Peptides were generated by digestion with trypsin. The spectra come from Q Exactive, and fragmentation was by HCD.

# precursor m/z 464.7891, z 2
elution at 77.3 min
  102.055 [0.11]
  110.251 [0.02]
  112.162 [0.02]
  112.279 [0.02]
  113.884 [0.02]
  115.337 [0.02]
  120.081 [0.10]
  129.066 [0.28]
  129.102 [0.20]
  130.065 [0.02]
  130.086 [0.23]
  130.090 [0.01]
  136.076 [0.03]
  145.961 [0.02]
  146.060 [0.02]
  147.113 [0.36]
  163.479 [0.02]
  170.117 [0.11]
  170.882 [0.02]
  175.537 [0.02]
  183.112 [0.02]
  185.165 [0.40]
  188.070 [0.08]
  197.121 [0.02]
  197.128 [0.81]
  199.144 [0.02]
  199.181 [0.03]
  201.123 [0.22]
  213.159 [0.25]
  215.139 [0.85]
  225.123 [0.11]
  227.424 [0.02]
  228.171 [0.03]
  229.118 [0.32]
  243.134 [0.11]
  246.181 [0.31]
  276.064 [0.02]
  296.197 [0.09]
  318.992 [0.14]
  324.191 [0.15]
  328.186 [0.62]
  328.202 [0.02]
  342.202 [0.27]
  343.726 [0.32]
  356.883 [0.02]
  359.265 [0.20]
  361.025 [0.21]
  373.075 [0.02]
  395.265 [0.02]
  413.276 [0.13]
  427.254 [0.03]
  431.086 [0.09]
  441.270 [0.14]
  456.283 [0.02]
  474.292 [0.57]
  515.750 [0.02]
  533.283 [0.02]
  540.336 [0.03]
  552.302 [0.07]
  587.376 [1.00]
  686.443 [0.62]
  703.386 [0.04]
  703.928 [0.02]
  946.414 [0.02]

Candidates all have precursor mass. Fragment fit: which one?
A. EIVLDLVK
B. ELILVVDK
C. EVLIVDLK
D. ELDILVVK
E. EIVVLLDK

It is A, EIVLDLVK. Matched ions (b and y): 9 for A, 4 for B, 5 for C, 5 for D and 7 for E.

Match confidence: near certain
Fragment assignments:
m/z 147.113: y1
m/z 246.181: y2
m/z 359.265: y3
m/z 474.292: y4
m/z 587.376: y5
m/z 686.443: y6
m/z 343.726: y6²⁺
m/z 243.134: b2
m/z 342.202: b3
m/z 129.102: y1-H2O
m/z 130.086: y1-NH3
m/z 228.171: y2-H2O
m/z 456.283: y4-H2O
m/z 225.123: b2-H2O
m/z 324.191: b3-H2O
m/z 552.302: b5-H2O
m/z 102.055: a1
m/z 215.139: a2
m/z 185.165: internal IV-CO
m/z 201.123: internal LD-CO
m/z 213.159: internal IV
m/z 229.118: internal LD
m/z 328.186: internal VLD
m/z 441.270: internal IVLD